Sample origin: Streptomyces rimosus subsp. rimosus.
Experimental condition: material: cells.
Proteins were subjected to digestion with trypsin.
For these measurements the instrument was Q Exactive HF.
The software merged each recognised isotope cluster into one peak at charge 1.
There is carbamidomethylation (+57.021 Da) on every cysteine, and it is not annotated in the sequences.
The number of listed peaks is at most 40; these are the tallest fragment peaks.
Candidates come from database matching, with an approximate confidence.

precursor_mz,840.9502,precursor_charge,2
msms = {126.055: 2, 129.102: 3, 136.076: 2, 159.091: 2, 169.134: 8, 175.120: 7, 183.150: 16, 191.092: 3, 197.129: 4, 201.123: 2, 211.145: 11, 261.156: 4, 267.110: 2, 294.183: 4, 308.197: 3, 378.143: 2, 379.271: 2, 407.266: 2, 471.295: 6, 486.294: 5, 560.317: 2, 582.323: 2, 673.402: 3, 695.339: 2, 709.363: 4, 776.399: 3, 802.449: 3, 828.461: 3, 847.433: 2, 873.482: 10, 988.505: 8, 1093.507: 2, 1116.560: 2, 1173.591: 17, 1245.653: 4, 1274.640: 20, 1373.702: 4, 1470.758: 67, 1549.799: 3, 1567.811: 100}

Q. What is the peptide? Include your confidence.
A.
1. LPPVTGQDAELSAVQR - 99%

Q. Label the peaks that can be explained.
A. 175.120 y1, 560.317 y5, 673.402 y6, 802.449 y7, 873.482 y8, 988.505 y9, 1116.560 y10, 1173.591 y11, 1274.640 y12, 1373.702 y13, 1470.758 y14, 1567.811 y15, 211.145 b2, 308.197 b3, 407.266 b4, 1549.799 y15-H2O, 183.150 a2, 379.271 a4, 169.134 internal PV-CO, 197.129 internal PV, 201.123 internal VT, 294.183 internal PPV